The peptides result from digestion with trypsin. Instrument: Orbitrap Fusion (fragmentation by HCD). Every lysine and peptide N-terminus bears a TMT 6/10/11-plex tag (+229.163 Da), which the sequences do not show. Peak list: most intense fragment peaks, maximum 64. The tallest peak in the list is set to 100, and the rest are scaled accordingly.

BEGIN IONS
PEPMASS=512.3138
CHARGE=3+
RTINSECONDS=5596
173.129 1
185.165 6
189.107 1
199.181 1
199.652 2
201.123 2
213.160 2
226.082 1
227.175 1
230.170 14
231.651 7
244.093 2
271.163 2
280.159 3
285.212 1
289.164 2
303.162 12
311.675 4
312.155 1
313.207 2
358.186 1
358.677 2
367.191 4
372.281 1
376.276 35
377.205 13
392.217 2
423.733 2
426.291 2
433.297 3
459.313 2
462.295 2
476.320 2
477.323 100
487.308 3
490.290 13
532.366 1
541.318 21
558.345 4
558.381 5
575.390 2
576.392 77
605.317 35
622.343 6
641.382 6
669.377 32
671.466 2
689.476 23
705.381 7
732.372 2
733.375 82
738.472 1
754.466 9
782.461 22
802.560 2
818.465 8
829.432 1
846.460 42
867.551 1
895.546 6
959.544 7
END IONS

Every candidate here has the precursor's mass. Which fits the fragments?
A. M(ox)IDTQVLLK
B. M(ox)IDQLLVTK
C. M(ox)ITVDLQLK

Final answer: B, M(ox)IDQLLVTK. Series b and y, matched ions: 4 for A, 11 for B and 3 for C.

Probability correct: 99%
Assigned peaks: 173.13 int VT-CO, 185.17 int LV-CO, 199.18 int LL-CO, 201.12 int VT, 213.16 int LV, 227.18 int LL, 230.17 tag ion, 244.09 int DQ, 376.28 y1, 377.21 b1, 426.29 b2-CH4SO, 459.31 y2-H2O, 462.30 a2, 477.32 y2, 490.29 b2, 541.32 b3-CH4SO, 558.38 y3-H2O, 576.39 y3, 605.32 b3, 669.38 b4-CH4SO, 671.47 y4-H2O, 689.48 y4, 705.38 a4, 733.38 b4, 782.46 b5-CH4SO, 802.56 y5, 818.47 a5, 829.43 b5-NH3, 846.46 b5, 895.55 b6-CH4SO, 959.54 b6